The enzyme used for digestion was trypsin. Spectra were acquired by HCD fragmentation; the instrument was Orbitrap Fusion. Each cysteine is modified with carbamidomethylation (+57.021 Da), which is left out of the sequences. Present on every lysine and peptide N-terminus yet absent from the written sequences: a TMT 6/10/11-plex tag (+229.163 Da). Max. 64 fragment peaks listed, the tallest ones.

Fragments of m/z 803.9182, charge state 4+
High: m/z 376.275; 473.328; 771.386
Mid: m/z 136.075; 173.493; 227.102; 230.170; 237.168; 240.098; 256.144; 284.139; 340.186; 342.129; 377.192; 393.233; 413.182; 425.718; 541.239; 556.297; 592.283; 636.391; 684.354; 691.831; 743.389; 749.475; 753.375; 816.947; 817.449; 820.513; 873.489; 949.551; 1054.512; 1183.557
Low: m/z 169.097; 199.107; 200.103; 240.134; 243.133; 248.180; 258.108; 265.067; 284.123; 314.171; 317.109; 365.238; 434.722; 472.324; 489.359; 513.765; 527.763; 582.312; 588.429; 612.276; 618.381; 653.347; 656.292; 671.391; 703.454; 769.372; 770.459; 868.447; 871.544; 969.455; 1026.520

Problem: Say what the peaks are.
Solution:
y1 +K 376.28
y2 +P 473.33
y2++ 237.17
y3 +Y 636.39
y4 +L 749.48
y5 +A 820.51
y6 +E 949.55
b1 +Y 393.23
b2 +Y 556.30
b3 +Q 684.35
b4 +S 771.39
b5 +P 868.45
b6 +W 1054.51
b7 +E 1183.56
y3-H2O 618.38
b4-H2O 753.38
a1 365.24
a4 743.39
a6 1026.52
int(PE-CO) 199.11
int(QA) 200.10
int(PE) 227.10
int(EQ-H2O) 240.10
int(EL) 243.13
int(PW-CO) 256.14
int(EQ) 258.11
int(PW) 284.14
int(LEA) 314.17
int(SND) 317.11
int(PEL) 340.19
int(DPE) 342.13
int(PWE) 413.18
int(PWEQ) 541.24
int(PELLE) 582.31
int(PWEQA) 612.28
int(PELLEA) 653.35
immonium Y 136.08
tag ion 230.17

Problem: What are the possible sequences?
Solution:
#1 YYQSPWEQAISNDPELLEALYPK - firm, 99%

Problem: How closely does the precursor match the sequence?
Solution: Using the theoretical m/z of 803.9194, one obtains an error of -1.4 ppm.